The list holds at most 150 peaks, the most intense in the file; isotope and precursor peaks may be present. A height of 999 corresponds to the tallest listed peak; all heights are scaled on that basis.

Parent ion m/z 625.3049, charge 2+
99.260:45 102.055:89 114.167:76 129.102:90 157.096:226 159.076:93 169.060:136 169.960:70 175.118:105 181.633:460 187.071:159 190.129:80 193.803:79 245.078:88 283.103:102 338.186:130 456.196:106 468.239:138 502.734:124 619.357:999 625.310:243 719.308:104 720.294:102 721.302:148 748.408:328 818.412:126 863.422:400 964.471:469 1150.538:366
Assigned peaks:
- 102.055: immonium E
- 129.102: a(2)
- 157.096: b(2)
- 159.076: internal GE-CO
- 169.060: internal GE-H2O
- 175.118: y(1)
- 187.071: internal GE
- 245.078: internal DE
- 338.186: y(2)
- 619.357: y(5)
- 625.310: parent++
- 748.408: y(6)
- 863.422: y(7)
- 964.471: y(8)
- 1150.538: y(10)
Assignment: VGETDEPAIYR, probability 99%
Elemental formula: C54H84N14O20 | Cleavages seen: 8 of 10 | Neutral mass: 1248.595 Da

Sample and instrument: Sample: Arabidopsis thaliana. Recorded for this sample: genotype: DCS1 overexpression (YFP tag); treatment: immunoprecipitation bait DCS1 (YFP tag). The sample was digested using trypsin. Fragmentation by HCD; spectra measured on Orbitrap Fusion.